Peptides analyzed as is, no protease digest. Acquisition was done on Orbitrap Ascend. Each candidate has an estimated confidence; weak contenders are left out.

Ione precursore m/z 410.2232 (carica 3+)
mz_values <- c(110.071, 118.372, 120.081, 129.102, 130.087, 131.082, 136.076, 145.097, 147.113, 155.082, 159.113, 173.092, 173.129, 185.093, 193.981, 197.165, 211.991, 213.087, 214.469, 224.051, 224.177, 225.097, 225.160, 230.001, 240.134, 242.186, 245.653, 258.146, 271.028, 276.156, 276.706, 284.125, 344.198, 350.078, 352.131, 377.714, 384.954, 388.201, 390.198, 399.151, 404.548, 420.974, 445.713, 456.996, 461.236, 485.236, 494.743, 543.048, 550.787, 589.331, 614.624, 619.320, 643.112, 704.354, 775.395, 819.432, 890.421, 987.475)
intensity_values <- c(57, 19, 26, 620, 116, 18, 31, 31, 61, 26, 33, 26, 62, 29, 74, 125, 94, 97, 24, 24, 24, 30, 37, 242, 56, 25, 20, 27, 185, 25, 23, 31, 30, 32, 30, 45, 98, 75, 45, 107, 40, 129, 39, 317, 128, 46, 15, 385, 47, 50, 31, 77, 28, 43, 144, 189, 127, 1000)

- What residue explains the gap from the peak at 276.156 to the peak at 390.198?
  Gap 114.042: asparagine (N), residue mass 114.043.

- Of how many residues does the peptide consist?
  It contains 11 residues.

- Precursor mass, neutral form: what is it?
  (m/z − 1.00728) × 3 = 1227.648 Da.

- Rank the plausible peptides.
  1. KIPDADKANEK 0.99

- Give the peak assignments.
  y9+ 987.475
y1-H2O+ 129.102
y7+ 775.395
y4+ 461.236
y8+ 890.421
y1-NH3+ 130.087
int. PDAD 399.151
y7++ 388.201
y1+ 147.113
y5+ 589.331
y10++ 550.787
y9-H2O++ 485.236
y3+ 390.198
y6+ 704.354
p-NH3+++ 404.548
y8++ 445.713
b2-NH3+ 225.160
int. PDA 284.125
y2-H2O+ 258.146
y2+ 276.156
b2+ 242.186
b2-H2O+ 224.177

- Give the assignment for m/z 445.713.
  The peak at m/z 445.713 comes from y8++, that is, the last 8 residues (DADKANEK), charge 2+.

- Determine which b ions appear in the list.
  b2.

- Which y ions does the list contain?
  y1, y2, y3, y4, y5, y6, y7, y8, y9 and y10.